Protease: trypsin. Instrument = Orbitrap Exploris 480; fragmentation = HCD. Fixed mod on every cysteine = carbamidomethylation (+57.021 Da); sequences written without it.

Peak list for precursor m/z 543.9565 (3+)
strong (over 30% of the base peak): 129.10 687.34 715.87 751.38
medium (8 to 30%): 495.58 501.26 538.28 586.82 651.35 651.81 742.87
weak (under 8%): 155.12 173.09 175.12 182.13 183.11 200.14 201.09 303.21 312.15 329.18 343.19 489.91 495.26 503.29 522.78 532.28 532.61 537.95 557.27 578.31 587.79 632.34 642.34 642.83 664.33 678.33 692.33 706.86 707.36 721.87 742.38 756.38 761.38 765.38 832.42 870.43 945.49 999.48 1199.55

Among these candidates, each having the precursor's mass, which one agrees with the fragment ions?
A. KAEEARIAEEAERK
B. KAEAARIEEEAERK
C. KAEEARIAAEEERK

Answer: A

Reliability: 0.99
Identified fragments:
129.10 → y1-H2O
173.09 → int. AE-CO
182.13 → b2-H2O
183.11 → b2-NH3
200.14 → b2
201.09 → int. AE
303.21 → y2
312.15 → b3-NH3
329.18 → b3
343.19 → b6(2+)
501.26 → y13(3+)
503.29 → y4
537.95 → precursor-H2O(3+)
538.28 → precursor-NH3(3+)
578.31 → y10-NH3(2+)
586.82 → y10(2+)
632.34 → y5
642.34 → y11-H2O(2+)
642.83 → y11-NH3(2+)
651.35 → y11(2+)
664.33 → b12(2+)
706.86 → y12-H2O(2+)
707.36 → y12-NH3(2+)
715.87 → y12(2+)
742.38 → b13(2+)
742.87 → y13-NH3(2+)
751.38 → y13(2+)
761.38 → y6
832.42 → y7
945.49 → y8